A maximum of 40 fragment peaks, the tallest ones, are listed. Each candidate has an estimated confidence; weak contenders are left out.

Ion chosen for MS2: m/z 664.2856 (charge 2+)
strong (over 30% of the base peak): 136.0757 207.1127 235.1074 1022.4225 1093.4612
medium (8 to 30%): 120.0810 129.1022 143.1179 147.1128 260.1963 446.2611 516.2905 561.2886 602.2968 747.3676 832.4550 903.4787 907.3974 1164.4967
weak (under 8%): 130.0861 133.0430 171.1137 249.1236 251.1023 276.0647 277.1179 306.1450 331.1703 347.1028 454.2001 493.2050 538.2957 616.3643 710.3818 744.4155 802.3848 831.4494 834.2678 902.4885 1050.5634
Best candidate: YAADC[Carbamidomethyl]WDGELK [99%]
Mods: carbamidomethylation on C5; Theoretical neutral mass: 1326.5551 Da; Precursor error: +1.2 ppm; Explained intensity: 77%; Bonds covered: 9 of 10; Neutral mass: 1326.557 Da; Peptide ends: one end was not made by the enzyme
Ions assigned:
- 129.1022: y1-H2O
- 130.0861: y1-NH3
- 133.0430: immonium C(cam)
- 136.0757: immonium Y
- 147.1128: y1
- 207.1127: a2
- 235.1074: b2
- 260.1963: y2
- 276.0647: int. DC[Carbamidomethyl]
- 306.1450: b3
- 347.1028: int. ADC[Carbamidomethyl]
- 446.2611: y4
- 454.2001: y7++
- 561.2886: y5
- 747.3676: y6
- 907.3974: y7
- 1022.4225: y8
- 1093.4612: y9
- 1164.4967: y10

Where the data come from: Peptides were generated by digestion with trypsin. Fragment ions were generated by HCD.